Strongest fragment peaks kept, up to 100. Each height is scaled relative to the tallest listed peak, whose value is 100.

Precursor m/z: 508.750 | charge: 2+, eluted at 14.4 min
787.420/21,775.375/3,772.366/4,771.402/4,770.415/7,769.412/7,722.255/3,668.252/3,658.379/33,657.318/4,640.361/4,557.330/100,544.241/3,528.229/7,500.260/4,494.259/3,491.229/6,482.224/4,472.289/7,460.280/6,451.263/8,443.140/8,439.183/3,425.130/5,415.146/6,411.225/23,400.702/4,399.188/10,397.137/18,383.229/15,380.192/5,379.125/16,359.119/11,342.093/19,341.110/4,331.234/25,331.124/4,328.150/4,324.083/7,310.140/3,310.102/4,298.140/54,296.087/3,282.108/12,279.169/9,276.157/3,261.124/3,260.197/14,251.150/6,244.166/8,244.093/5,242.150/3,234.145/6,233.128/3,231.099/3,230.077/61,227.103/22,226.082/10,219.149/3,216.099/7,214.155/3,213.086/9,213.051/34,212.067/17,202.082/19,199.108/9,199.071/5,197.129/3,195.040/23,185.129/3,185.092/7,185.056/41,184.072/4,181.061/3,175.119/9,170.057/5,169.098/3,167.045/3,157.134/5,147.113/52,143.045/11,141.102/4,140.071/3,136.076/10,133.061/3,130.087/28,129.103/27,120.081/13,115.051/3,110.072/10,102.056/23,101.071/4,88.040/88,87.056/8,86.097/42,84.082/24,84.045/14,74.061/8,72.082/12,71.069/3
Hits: {"DNETPEAIK": "confident"}
Intensity explained: 70%
Bonds covered: 7 of 8
Neutral mass: 1015.485 Da
Residues the ladder does not order: D1-N2
Marked peaks: 557.330 (y5), 88.040 (a1), 230.077 (b2), 298.140 (internal PEA), 147.113 (y1), 86.097 (Imm-L/I), 213.051 (b2-NH3), 658.379 (y6), 130.087 (y1-NH3), 129.103 (y1-H2O), 331.234 (y3), 84.082 (Imm-K-NH3), 102.056 (Imm-E), 411.225 (internal PEAI), 227.103 (internal PE), 787.420 (y7), 342.093 (b3-NH3), 202.082 (a2), 212.067 (b2-H2O), 84.045 (Imm-E-H2O), 260.197 (y2), 359.119 (b3), 399.188 (internal TPEA), 226.082 (internal NE-H2O), 199.108 (internal TP), 213.086 (internal ET-H2O), 279.169 (y5++), 443.140 (b4-NH3), 87.056 (Imm-N), 74.061 (Imm-T), 769.412 (y7-H2O), 216.099 (internal NE-CO), 460.280 (y4), 157.134 (internal AI-CO), 244.093 (internal NE), 331.124 (a3), 328.150 (internal ETP), 341.110 (b3-H2O), 640.361 (y6-H2O), 185.129 (internal AI), 231.099 (internal ET), 668.252 (b6-H2O), 310.140 (internal ETP-H2O)

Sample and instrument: The sample was digested using trypsin. Fragmentation type: HCD.